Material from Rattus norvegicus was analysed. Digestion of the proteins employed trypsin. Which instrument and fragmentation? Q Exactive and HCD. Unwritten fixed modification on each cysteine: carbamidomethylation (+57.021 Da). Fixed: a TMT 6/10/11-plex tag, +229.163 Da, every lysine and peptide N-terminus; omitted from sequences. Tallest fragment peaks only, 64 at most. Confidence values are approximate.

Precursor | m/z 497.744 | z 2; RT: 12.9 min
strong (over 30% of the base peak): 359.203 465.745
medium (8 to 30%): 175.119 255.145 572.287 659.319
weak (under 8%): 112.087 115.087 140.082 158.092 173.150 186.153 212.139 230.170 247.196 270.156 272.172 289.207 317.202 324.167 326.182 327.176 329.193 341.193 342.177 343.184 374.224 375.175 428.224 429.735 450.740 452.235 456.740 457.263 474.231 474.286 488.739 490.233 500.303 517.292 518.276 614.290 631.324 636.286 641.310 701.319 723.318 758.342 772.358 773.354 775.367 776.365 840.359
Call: SGM[Oxidation]DSPR (99%)
PTMs: oxidation on M3; Formula: C36[13C]4H68N11[15N]O15S; Explained intensity: 73%; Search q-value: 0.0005; Species: Rattus norvegicus; Order not shown by the fragments: none
Peaks accounted for:
- 112.087: immonium R-NH3
- 158.092: y1-NH3
- 175.119: y1
- 230.170: cleaved tag
- 255.145: y2-NH3
- 272.172: y2
- 289.207: a1
- 317.202: b1
- 341.193: y3-H2O
- 342.177: y3-NH3
- 359.203: y3
- 374.224: b2
- 457.263: b3-CH4SO
- 465.745: parent-CH4SO^2
- 474.231: y4
- 488.739: parent-H2O^2
- 572.287: b4-CH4SO
- 614.290: y6-CH4SO
- 636.286: b4
- 659.319: b5-CH4SO
- 723.318: b5